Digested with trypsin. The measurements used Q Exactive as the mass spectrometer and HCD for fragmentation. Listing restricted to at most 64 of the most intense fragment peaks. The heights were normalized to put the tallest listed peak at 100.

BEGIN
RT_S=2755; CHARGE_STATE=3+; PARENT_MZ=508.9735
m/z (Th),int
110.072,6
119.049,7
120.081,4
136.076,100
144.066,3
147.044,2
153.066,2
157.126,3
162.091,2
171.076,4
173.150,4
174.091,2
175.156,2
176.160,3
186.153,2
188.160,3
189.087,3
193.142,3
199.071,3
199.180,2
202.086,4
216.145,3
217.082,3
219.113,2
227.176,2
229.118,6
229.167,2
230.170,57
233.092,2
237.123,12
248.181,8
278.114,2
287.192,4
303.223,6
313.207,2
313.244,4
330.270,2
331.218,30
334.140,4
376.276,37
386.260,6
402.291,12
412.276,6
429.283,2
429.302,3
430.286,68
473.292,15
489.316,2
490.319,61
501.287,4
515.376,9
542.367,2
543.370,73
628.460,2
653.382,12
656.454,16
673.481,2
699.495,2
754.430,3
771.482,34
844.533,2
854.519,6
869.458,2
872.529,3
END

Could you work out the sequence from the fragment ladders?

Precursor m/z = 508.9735, charge = 3+, neutral mass = 1523.899 Da.

Reading the y ions from the C-terminus, with water plus a proton (19.018) as the start:
y1 376.276: +357.258 = K(+229.16)
y2 490.319: +114.043 = N
y3 653.382: +163.063 = Y
y4 754.430: +101.048 = T
y5 869.458: +115.028 = D
The gap from the last y ion to the whole peptide (MH+) is 655.45, which corresponds to a gap, not read here

b ladder from the N-terminus, baseline proton = 1.007:
b1 331.218: +330.211 = T with the terminal +229.16
b2 430.286: +99.068 = V
b3 543.370: +113.084 = L/I
b4 656.454: +113.084 = L/I
b5 771.482: +115.028 = D
b6 872.529: +101.047 = T
Last b ion to whole peptide (MH+, less water): 634.37 = a gap, not read here

Matched peptide: (+229.16)-TVLLDTYNK(+229.16). Calculated mass: 1523.896 Da. Telling L from I takes more than these masses.

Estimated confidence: 0.99
Interpreted peaks:
mz,ion
136.076,immonium Y
189.087,DT-CO internal
199.071,DT-H2O internal
199.180,LL-CO internal
217.082,DT internal
227.176,LL internal
229.118,LD internal
230.170,cleaved tag
278.114,YN internal
303.223,a1
331.218,b1
376.276,y1
402.291,a2
412.276,b2-H2O
430.286,b2
473.292,y2-NH3
490.319,y2
515.376,a3
543.370,b3
628.460,a4
653.382,y3
656.454,b4
754.430,y4
771.482,b5
844.533,a6
854.519,b6-H2O
869.458,y5
872.529,b6